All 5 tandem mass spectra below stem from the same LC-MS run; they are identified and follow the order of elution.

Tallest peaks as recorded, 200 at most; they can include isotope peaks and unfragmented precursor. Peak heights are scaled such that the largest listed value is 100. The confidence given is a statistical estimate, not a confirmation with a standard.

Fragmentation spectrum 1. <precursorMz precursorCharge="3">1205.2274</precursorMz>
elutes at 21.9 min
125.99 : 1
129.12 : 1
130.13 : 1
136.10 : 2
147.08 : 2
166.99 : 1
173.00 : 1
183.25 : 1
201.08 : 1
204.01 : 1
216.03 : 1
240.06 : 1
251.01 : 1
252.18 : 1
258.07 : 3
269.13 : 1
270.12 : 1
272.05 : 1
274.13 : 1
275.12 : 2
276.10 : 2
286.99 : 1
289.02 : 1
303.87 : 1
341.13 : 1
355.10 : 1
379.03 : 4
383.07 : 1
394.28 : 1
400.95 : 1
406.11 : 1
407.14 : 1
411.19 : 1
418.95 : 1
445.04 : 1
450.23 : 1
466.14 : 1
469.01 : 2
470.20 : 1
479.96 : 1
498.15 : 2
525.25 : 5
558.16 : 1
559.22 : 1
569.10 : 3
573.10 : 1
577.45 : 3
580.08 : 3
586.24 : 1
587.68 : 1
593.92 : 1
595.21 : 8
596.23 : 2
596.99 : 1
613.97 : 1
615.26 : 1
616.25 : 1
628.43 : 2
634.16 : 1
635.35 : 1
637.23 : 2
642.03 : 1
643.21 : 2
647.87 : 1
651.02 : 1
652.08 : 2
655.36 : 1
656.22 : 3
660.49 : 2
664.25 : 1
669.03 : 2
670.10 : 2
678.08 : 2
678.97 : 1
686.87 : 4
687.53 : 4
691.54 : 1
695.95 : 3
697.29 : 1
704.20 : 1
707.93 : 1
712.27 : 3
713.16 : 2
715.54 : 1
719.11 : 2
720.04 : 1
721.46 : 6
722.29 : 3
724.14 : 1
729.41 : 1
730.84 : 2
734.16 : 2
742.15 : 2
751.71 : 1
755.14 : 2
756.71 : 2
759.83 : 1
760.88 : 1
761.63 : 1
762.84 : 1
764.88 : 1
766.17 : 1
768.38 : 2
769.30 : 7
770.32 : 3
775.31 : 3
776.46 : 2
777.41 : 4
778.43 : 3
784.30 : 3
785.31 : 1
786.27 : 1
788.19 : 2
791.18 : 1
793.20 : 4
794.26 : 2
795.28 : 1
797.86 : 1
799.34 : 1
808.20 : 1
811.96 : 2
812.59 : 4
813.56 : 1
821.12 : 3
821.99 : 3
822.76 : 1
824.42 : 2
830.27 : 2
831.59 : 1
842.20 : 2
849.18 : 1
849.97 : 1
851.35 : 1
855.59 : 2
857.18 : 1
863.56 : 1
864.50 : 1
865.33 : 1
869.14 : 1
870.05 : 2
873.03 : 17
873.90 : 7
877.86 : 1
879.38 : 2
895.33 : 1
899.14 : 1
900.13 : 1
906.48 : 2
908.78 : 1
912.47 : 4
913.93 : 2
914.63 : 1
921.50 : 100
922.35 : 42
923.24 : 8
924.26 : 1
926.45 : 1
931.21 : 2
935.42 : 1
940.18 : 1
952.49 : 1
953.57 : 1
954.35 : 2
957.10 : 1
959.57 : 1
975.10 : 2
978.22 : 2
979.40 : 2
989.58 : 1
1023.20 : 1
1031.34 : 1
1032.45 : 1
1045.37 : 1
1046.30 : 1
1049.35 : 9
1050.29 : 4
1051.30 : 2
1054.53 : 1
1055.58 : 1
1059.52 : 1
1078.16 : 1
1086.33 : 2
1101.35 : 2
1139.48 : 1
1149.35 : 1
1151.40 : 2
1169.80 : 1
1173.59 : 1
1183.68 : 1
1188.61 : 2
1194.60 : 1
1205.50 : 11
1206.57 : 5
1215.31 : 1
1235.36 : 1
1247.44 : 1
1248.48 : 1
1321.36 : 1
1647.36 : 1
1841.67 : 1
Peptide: STNDSQHSTQSQASLSLPPPSSEPTPPAGASYMQK (secure)
Molecular formula: C151H237N43O58S
Fragment ions: 921.50 y18++, 873.03 y17++, 1049.35 y10, 525.25 y10++, 912.47 y18-H2O++, 1050.29 y10 13C, 686.87 b13++, 784.30 y7, 569.10 y4, 258.07 y2-NH3, 656.22 y5, 824.42 y16++, 742.15 a7, 136.10 imm Y, 830.27 b16++, 785.31 y7 13C

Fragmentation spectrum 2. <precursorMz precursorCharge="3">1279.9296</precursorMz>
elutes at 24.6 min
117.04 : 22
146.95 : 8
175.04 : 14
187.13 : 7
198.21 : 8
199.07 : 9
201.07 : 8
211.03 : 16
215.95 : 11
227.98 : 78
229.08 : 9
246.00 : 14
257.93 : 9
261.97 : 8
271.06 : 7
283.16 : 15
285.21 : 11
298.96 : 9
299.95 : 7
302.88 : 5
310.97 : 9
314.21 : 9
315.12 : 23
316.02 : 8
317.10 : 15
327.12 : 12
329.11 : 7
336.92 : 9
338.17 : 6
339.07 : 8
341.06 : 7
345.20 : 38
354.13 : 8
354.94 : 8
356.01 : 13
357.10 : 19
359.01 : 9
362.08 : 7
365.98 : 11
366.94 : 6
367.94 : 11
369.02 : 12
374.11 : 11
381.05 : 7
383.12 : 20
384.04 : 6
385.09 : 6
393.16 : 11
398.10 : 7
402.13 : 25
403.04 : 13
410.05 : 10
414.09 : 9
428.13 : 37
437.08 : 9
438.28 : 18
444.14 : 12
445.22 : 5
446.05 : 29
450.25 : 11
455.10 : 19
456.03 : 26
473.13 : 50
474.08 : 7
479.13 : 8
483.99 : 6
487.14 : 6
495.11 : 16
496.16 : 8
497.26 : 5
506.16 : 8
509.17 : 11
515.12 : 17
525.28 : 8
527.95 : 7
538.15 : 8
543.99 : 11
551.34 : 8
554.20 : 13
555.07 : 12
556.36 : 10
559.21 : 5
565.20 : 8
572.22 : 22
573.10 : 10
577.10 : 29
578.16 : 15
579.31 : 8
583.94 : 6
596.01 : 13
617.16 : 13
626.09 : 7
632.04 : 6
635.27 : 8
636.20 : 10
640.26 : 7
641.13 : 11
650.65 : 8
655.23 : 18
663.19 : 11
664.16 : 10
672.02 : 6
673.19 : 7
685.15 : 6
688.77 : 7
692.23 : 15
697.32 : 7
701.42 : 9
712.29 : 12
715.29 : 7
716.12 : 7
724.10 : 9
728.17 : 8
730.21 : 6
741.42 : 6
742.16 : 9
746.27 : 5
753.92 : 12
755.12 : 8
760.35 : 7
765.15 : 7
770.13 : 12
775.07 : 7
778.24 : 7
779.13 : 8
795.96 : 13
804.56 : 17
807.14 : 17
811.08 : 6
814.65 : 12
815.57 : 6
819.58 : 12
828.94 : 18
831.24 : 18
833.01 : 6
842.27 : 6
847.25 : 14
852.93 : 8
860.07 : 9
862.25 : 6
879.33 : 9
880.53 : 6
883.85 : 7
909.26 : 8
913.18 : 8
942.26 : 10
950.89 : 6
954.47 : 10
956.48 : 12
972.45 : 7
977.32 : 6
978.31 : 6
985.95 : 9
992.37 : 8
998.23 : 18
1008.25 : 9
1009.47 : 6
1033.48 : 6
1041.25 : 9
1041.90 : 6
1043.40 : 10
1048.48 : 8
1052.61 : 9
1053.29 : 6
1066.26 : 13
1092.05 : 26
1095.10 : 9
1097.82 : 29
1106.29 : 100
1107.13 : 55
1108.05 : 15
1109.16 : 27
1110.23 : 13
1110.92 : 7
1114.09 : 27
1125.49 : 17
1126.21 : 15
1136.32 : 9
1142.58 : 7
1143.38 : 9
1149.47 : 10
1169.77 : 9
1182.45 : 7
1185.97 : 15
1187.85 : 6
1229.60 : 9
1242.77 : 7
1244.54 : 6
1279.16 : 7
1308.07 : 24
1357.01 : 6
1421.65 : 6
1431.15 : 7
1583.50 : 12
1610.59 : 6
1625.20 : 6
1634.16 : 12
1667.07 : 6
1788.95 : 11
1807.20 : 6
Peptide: VQSSAVTSSMFVENSTTSSSVITSSSHTTTNDAIMSR (secure)
Molecular formula: C155H257N45O64S2 | Protein's organism: Drosophila melanogaster
Fragment ions: 1106.29 b22-H2O++, 227.98 b2, 473.13 b5, 577.10 y5, 1092.05 y21++, 402.13 b4, 315.12 b3, 572.22 b6, 455.10 b5-H2O, 655.23 b7-H2O, 1125.49 b11, 211.03 b2-NH3, 692.23 y6, 1185.97 y23++, 847.25 b9, 175.04 y1, 554.20 b6-H2O, 1583.50 y30++, 393.16 y3, 1788.95 b35++, 573.10 b6 13C, 954.47 y18++, 1008.25 y9, 506.16 y4, 261.97 y2, 673.19 b7, 760.35 b8, 1142.58 y22++, 474.08 b5 13C, 385.09 b4-NH3, 978.31 b10, 1357.01 y26++, 559.21 y5-H2O

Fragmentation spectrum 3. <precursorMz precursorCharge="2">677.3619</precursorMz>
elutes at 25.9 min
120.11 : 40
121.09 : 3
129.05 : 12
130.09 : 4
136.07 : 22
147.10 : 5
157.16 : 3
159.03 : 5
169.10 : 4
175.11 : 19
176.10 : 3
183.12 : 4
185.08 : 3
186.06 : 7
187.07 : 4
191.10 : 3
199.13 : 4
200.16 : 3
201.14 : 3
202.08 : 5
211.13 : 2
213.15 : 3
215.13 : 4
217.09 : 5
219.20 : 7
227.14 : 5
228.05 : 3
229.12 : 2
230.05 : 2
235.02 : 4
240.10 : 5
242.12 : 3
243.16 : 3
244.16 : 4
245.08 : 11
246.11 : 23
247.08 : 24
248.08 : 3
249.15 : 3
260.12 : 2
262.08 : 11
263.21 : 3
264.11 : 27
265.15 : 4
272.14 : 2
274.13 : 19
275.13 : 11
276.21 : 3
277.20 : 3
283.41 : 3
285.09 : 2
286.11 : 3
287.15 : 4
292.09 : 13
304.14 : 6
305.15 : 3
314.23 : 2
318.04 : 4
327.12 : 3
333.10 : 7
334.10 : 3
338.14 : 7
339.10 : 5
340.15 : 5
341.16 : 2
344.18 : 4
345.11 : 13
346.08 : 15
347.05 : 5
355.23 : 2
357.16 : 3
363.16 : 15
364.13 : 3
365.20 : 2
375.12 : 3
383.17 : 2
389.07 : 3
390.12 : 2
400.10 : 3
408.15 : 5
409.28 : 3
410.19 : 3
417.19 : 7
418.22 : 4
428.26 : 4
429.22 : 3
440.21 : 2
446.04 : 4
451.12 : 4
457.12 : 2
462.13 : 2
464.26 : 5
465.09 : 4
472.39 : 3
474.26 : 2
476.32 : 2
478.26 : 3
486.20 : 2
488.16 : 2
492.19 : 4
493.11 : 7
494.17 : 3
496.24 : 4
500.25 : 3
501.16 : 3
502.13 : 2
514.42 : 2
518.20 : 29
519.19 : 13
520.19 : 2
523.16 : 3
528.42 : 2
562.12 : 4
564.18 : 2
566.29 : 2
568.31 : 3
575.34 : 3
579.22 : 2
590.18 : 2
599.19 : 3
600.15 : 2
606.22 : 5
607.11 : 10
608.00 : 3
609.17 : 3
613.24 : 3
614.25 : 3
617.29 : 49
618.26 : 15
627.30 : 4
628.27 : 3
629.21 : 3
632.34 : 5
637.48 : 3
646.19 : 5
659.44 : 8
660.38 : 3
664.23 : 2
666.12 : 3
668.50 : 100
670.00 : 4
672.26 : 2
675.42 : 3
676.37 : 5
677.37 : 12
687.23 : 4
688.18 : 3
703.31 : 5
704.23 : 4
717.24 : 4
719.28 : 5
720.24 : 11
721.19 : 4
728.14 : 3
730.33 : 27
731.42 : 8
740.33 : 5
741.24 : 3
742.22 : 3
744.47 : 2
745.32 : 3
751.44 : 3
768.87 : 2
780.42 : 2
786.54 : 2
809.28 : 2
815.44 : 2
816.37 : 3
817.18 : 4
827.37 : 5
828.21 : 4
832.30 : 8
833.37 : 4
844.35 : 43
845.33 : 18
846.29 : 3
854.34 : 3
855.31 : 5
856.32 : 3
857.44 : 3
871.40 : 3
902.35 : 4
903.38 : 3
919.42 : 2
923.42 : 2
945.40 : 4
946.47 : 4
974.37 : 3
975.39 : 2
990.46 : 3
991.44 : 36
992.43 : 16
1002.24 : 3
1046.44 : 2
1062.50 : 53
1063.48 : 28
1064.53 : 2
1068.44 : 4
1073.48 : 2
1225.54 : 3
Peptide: QYAFNIVTIER (secure)
Molecular formula: C62H96N16O18 | Protein's organism: Drosophila melanogaster
Fragment ions: 668.50 parent-H2O++, 1062.50 y9, 617.29 y5, 844.35 y7, 120.11 imm F, 991.44 y8, 518.20 y4, 1063.48 y9 13C, 264.11 a2, 730.33 y6, 136.07 imm Y, 274.13 b2-H2O, 175.11 y1, 845.33 y7 13C, 992.43 y8 13C, 618.26 y5 13C, 363.16 b3, 346.08 b3-NH3, 519.19 y4 13C, 345.11 b3-H2O, 292.09 b2, 720.24 b6-NH3, 607.11 b5-NH3, 731.42 y6 13C, 417.19 y3, 493.11 b4-NH3, 304.14 y2, 606.22 b5-H2O, 719.28 b6-H2O, 721.19 b6-NH3 13C, 492.19 b4-H2O, 364.13 b3 13C, 1225.54 y10, 494.17 b4-NH3 13C, 608.00 b5-NH3 13C, 919.42 b8-H2O

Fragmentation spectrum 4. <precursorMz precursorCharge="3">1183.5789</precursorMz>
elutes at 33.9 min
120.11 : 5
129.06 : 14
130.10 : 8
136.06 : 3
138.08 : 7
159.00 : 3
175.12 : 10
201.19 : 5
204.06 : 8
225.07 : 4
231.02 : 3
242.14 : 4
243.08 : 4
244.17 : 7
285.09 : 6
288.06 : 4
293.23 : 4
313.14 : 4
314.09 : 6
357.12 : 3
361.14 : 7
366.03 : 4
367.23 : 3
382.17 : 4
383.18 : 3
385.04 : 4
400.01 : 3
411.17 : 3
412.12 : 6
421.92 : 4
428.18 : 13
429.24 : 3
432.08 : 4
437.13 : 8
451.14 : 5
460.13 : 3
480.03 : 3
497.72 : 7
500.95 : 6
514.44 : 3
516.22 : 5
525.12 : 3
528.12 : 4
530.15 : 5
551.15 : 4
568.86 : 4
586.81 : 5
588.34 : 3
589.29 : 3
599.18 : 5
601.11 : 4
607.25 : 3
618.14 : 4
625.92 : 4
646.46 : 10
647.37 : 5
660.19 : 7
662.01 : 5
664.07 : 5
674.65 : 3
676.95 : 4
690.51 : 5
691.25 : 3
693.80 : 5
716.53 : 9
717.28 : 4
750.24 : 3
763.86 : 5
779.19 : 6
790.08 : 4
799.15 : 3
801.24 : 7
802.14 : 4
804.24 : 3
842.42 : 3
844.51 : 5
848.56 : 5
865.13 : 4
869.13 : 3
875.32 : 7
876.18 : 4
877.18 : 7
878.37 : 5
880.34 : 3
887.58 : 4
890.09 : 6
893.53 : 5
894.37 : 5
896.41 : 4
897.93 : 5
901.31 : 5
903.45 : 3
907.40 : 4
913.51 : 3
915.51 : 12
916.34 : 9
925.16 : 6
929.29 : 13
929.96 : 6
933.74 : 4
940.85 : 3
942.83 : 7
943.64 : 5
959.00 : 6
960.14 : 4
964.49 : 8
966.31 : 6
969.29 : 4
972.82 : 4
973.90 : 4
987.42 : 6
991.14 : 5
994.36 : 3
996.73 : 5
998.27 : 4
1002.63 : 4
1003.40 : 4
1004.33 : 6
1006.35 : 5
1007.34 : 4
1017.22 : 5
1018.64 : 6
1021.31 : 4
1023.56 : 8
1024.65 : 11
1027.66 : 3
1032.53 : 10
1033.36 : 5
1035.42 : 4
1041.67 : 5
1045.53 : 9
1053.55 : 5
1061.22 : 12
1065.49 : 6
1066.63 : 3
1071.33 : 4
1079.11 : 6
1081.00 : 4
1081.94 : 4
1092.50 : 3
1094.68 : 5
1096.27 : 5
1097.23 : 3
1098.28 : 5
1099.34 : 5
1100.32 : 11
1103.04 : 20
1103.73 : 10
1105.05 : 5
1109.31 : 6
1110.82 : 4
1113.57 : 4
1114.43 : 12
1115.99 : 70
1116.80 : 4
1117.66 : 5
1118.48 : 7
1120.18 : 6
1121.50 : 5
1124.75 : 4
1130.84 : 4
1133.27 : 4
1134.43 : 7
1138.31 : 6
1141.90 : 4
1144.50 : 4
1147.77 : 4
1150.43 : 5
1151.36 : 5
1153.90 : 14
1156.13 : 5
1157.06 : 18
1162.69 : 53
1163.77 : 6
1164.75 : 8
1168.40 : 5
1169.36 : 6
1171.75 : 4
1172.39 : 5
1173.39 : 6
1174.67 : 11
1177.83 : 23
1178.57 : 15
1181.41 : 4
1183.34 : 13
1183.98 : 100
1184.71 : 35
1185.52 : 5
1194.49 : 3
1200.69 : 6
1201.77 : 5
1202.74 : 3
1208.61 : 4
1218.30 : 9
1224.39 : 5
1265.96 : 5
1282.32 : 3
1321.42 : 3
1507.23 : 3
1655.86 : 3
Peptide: KLADQC(cam)TGLQGFLIFHSFGGGTGSGFTSLLM(ox)ER (probable)
Molecular formula: C157H242N42O48S2
Fragment ions: 1115.99 y21++, 1177.83 parent-H2O+++, 929.29 y18++, 915.51 b16++, 1061.22 b19++, 1032.53 b18++, 175.12 y1, 716.53 b6, 1118.48 b21++, 959.00 b17++, 1109.31 b21-H2O++

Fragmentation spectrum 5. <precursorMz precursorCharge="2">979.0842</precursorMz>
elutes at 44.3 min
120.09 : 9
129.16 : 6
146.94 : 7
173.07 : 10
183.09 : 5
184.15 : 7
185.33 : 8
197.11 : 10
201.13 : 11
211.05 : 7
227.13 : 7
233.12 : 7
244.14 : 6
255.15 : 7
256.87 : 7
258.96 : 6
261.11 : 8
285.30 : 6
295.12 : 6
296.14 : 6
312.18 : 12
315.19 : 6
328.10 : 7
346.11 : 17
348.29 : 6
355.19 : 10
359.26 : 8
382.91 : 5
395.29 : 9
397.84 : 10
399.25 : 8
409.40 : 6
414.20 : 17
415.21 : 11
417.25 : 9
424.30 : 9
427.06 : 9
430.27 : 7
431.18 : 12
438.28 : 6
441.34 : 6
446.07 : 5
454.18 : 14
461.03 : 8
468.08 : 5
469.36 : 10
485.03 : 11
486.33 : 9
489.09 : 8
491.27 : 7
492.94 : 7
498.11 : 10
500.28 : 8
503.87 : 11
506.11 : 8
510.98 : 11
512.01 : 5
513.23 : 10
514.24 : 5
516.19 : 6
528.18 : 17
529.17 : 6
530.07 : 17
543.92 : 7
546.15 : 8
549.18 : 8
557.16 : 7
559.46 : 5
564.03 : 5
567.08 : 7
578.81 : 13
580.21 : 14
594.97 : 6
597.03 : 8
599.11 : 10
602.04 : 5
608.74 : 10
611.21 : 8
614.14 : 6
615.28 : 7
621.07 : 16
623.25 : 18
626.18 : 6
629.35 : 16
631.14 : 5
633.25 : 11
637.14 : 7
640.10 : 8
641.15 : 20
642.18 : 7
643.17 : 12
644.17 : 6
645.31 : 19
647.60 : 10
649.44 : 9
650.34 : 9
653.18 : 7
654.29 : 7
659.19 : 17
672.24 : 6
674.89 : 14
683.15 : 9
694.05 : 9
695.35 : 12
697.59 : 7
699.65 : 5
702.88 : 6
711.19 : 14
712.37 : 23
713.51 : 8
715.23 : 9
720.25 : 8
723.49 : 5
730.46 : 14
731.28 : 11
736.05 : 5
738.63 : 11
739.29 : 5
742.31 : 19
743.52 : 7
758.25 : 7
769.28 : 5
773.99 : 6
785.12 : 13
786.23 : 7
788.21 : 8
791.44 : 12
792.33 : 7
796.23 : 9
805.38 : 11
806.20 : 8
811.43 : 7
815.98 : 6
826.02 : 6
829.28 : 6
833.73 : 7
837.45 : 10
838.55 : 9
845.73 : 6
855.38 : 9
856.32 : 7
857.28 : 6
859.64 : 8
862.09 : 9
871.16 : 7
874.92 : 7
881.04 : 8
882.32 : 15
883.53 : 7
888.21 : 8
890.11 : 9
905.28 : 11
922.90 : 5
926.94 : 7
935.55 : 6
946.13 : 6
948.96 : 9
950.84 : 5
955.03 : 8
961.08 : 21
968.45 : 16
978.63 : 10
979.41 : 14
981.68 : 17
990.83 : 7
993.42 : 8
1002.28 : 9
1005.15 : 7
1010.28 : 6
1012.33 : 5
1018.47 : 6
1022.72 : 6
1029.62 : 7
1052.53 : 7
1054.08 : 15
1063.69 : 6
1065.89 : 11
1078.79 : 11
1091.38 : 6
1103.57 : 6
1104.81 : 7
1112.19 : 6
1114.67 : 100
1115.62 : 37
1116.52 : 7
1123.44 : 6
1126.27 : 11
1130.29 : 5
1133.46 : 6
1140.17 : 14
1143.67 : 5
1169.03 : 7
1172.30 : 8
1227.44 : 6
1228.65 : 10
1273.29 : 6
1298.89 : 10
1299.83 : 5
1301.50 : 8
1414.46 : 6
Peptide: SISEELALPILASFLLIK (secure)
Molecular formula: C93H157N19O26 | Protein's organism: Drosophila melanogaster
Fragment ions: 1114.67 y10, 1115.62 y10 13C, 712.37 b7-H2O, 659.19 b6, 528.18 b5-H2O, 730.46 b7, 791.44 y7, 633.25 y5, 201.13 b2, 173.07 a2, 1298.89 y12, 469.36 y4-NH3, 355.19 y3-H2O, 486.33 y4, 120.09 imm F, 417.25 b4, 399.25 b4-H2O, 713.51 b7-H2O 13C, 546.15 b5, 792.33 y7 13C, 529.17 b5-H2O 13C, 129.16 y1-H2O, 183.09 b2-H2O, 1299.83 y12 13C

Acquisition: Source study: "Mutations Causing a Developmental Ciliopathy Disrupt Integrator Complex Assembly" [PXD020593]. Organisms in this study: Drosophila melanogaster and Homo sapiens. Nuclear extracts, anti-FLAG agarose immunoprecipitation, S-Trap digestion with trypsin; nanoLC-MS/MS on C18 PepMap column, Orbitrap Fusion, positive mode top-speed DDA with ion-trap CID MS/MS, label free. Cleaved with trypsin. Instrument for these spectra: Orbitrap Fusion. Fragments were measured at unit resolution, so match them within 0.5 m/z.